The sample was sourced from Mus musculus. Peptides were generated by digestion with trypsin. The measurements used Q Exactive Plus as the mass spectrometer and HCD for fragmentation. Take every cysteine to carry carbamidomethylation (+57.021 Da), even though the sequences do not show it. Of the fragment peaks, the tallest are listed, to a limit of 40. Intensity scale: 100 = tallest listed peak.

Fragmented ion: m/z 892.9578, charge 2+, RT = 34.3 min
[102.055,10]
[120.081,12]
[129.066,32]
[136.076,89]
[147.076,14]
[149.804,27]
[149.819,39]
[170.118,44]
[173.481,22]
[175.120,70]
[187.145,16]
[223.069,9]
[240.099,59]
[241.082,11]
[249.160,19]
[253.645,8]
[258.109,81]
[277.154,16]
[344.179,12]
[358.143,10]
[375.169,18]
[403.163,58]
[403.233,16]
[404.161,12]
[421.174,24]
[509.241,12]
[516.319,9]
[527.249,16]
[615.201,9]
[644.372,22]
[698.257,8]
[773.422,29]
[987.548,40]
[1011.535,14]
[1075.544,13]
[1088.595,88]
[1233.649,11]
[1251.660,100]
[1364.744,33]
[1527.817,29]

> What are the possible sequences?
EQYLYTK[hydroxyisobutyryl]EQLLDR (fairly confident)

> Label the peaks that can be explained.
102.055 -> a1, 136.076 -> Y immonium, 175.120 -> y1, 240.099 -> b2-H2O, 241.082 -> b2-NH3, 249.160 -> internal-YL-CO, 258.109 -> b2, 277.154 -> internal-YL, 403.163 -> b3-H2O, 403.233 -> y3, 421.174 -> b3, 516.319 -> y4, 644.372 -> y5, 773.422 -> y6, 987.548 -> y7, 1088.595 -> y8, 1233.649 -> y9-H2O, 1251.660 -> y9, 1364.744 -> y10, 1527.817 -> y11

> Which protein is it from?
Mitochondrial inner membrane m-AAA protease component AFG3L2 (Afg3l2, Q8JZQ2), residues 611 to 623.

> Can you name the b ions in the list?
b2 and b3.